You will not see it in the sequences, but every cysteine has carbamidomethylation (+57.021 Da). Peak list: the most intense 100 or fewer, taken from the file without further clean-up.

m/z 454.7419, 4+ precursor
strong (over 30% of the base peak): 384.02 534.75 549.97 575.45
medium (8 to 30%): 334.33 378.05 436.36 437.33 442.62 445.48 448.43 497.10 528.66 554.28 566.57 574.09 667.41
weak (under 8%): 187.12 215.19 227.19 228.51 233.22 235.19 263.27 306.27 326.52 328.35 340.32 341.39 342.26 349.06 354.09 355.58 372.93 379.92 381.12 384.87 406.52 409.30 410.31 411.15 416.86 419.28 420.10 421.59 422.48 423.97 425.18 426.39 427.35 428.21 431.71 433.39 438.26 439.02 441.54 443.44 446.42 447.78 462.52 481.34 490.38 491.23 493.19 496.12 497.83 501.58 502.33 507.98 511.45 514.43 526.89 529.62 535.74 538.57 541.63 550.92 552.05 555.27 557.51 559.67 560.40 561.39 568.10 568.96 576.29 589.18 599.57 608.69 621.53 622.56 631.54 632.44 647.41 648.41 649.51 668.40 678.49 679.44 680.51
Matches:
#1 DVLPELPEPDEIKGHK (high)
PTMs: none
Formula: C81H130N20O27
Matched intensity: 49%
Precursor neutral mass: 1814.938 Da
Stretches of unproven order: D1-V2, P7-K16
Peak annotations: [(575.45, "y10++"), (384.02, "y10+++"), (497.10, "y13+++"), (534.75, "y14+++"), (215.19, "b2"), (328.35, "b3"), (425.18, "b4"), (554.28, "b5"), (667.41, "b6"), (334.33, "b6++"), (566.57, "y10-H2O++"), (555.27, "b5 13C"), (668.40, "b6 13C")]

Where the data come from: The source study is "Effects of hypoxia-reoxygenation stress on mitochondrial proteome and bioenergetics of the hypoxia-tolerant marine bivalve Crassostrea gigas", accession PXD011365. The sample was prepared from Magallana gigas. Sample details: material: gill mitochondria; extract: phosphoprotein-enriched mitochondrial proteins. Digestion of the proteins employed trypsin. Fragment m/z values are accurate only to about 0.5.